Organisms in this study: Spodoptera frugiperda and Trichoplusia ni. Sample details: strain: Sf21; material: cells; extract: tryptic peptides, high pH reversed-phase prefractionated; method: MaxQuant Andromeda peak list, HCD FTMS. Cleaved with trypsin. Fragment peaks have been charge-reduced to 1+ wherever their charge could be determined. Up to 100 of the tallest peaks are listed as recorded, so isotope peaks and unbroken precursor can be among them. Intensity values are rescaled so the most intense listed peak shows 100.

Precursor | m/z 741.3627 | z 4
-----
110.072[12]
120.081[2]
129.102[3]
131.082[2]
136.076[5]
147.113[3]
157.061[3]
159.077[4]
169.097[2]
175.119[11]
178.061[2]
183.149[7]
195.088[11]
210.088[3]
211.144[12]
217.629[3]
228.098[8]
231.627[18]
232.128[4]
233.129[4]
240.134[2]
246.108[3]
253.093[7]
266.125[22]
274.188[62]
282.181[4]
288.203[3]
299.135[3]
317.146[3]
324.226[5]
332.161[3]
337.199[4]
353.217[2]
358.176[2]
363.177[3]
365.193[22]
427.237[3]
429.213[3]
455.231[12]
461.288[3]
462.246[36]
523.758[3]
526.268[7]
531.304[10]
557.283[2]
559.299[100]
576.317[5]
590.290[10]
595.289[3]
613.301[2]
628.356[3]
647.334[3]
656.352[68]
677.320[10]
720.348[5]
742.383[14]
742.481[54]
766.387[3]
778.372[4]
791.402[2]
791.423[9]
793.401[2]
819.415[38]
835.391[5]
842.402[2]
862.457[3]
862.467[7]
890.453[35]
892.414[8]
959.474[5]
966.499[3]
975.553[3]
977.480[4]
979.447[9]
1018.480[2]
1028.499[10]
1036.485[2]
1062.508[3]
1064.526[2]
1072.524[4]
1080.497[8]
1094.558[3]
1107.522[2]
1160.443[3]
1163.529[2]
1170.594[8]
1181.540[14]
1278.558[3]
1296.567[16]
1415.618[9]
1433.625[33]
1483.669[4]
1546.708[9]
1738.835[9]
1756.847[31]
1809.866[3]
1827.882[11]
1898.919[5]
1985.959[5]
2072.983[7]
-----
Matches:
- GHAVPPPYASSAAPLIHDTTSGGTSGSGDVR, probability 98%
Modified residues: none; Theoretical neutral mass: 2961.4217 Da; Precursor mass error: +0.0 ppm; Explained intensity: 82%; Neutral mass: 2961.422 Da; Residues the ladder does not order: G1-H2, P14-L15, G26-D29
Assignments: 110.072 (imm(H)) | 131.082 (AS-CO internal) | 136.076 (imm(Y)) | 159.077 (AS internal) | 169.097 (AP internal) | 175.119 (y1) | 183.149 (PL-CO internal) | 195.088 (b2) | 211.144 (PL internal) | 228.098 (ASS-H2O internal) | 231.627 (b5++) | 232.128 (b5++ M+1) | 240.134 (AAP internal) | 246.108 (ASS internal) | 253.093 (HD internal) | 266.125 (b3) | 274.188 (y2) | 282.181 (APL internal) | 317.146 (ASSA internal) | 324.226 (PLI internal) | 332.161 (PYA internal) | 337.199 (a4) | 353.217 (AAPL internal) | 358.176 (PPY internal) | 365.193 (b4) | 429.213 (y4-NH3) | 455.231 (PPPY internal) | 461.288 (PLIH internal) | 462.246 (b5) | 523.758 (b11-H2O++) | 526.268 (PPPYA internal) | 531.304 (a6) | 559.299 (b6) | 576.317 (PLIHD internal) | 590.290 (y6) | 613.301 (PPPYAS internal) | 628.356 (a7) | 656.352 (b7) | 677.320 (y7) | 778.372 (y8) | 791.423 (a8) | 819.415 (b8) | 835.391 (y9) | 862.457 (a9) | 890.453 (b9) | 892.414 (y10) | 959.474 (b10-H2O) | 977.480 (b10) | 979.447 (y11) | 1064.526 (b11) | 1072.524 (y23++) | 1080.497 (y12) | 1163.529 (y13-H2O) | 1181.540 (y13) | 1278.558 (y14-H2O) | 1296.567 (y14) | 1415.618 (y15-H2O) | 1433.625 (y15) | 1546.708 (y16) | 1738.835 (y18-H2O) | 1756.847 (y18) | 1809.866 (y19-H2O) | 1827.882 (y19) | 1898.919 (y20) | 1985.959 (y21) | 2072.983 (y22)